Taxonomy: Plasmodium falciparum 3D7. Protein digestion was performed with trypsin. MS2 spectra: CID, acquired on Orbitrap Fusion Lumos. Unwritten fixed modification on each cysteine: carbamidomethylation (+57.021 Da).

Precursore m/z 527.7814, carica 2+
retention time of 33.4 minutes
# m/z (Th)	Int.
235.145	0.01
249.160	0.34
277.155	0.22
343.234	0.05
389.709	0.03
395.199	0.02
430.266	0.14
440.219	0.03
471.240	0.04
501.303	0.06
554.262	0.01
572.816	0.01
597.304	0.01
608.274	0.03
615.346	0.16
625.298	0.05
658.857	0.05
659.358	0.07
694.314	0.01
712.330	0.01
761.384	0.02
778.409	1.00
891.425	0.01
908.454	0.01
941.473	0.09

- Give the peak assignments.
  249.16 a2
277.16 b2
343.23 y3
389.71 y7^2
430.27 y4
440.22 b3
471.24 y8^2
501.30 y5
554.26 b4
597.30 a5
608.27 b5-NH3
615.35 y6
625.30 b5
694.31 b6-H2O
712.33 b6
761.38 y7-NH3
778.41 y7
891.43 b8-NH3
908.45 b8
941.47 y8

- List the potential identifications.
    IYYNASPVK 0.99

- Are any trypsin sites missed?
  The peptide contains none.

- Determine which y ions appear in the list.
  y3, y4, y5, y6, y7 and y8.

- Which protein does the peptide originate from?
  Merozoite surface protein MSA180 (PF3D7_1014100, Q8IJQ4), residues 748 to 756.

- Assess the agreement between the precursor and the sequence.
  The deviation from the calculated m/z of 527.7820 is -1.2 ppm.